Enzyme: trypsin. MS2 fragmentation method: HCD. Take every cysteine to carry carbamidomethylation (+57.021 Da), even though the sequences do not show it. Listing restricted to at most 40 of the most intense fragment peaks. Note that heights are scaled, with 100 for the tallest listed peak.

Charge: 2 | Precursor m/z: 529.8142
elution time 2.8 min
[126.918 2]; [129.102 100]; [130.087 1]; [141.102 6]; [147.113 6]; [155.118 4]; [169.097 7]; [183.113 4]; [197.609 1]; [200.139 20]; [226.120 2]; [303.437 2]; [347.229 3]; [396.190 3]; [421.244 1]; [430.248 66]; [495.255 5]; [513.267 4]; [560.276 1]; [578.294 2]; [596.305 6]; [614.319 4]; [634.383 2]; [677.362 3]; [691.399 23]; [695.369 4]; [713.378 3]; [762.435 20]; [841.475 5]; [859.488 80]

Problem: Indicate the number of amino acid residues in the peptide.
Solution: Its length is 11 residues.

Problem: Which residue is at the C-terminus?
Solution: Lysine, i.e. K.

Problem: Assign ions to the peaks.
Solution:
* 147.113 = y1 +K
* 347.229 = y3 +TV
* 634.383 = y6 +STV
* 691.399 = y7 +G
* 762.435 = y8 +A
* 859.488 = y9 +P
* 430.248 = y9^2
* 200.139 = b2 +AK
* 129.102 = y1-18
* 130.087 = y1-17
* 841.475 = y9-18
* 421.244 = y9-18^2
* 183.113 = b2-17
* 495.255 = b6-17
* 596.305 = b7-17
* 695.369 = b8-17
* 141.102 = internal-PA-28
* 169.097 = internal-PA
* 226.120 = internal-PAG
* 513.267 = internal-PAGSTV

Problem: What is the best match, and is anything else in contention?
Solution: AKPAGSTVTVK [0.99]

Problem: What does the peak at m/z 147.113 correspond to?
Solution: m/z 147.113: y1, the last residue (K), charge 1+.

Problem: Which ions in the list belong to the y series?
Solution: y1, y3, y6, y7, y8 and y9.